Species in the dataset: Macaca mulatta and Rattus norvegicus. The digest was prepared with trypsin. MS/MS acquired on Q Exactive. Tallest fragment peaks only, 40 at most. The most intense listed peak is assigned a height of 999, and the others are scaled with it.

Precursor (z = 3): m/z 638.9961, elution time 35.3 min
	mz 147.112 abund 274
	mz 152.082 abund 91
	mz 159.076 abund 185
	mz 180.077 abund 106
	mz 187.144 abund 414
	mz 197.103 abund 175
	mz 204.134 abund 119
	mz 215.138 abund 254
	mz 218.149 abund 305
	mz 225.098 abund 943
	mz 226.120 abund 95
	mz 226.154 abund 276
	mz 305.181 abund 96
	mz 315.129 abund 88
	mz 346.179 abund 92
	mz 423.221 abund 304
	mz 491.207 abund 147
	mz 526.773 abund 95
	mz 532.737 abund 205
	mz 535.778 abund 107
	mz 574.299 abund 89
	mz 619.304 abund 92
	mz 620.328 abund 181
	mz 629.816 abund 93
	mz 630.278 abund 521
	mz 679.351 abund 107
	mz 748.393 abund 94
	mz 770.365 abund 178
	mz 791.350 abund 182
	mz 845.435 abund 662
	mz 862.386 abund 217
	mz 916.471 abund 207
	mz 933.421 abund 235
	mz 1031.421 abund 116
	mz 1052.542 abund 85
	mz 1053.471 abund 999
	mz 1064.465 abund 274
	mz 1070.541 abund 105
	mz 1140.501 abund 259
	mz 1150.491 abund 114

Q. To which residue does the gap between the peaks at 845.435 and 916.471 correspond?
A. It works out to 71.036, which fits alanine (A) (residue mass 71.037).

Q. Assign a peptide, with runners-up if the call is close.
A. SASSPKPDTKAPQATTEAK
Probability: 0.99
Next best: nothing close

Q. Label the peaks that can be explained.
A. [(147.112, "y1"), (218.149, "y2"), (620.328, "y6"), (845.435, "y8"), (423.221, "y8++"), (916.471, "y9"), (679.351, "y13++"), (159.076, "b2"), (770.365, "b8"), (1070.541, "b11"), (535.778, "b11++"), (315.129, "b4-H2O"), (1052.542, "b11-H2O"), (526.773, "b11-H2O++")]

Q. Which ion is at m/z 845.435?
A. m/z 845.435 is assigned as y8, that is, the last 8 residues (PQATTEAK), charge 1+.

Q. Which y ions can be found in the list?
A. y1, y2, y6, y8, y9 and y13.

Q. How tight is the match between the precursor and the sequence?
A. With a calculated m/z of 638.9971, the error comes to -1.5 ppm.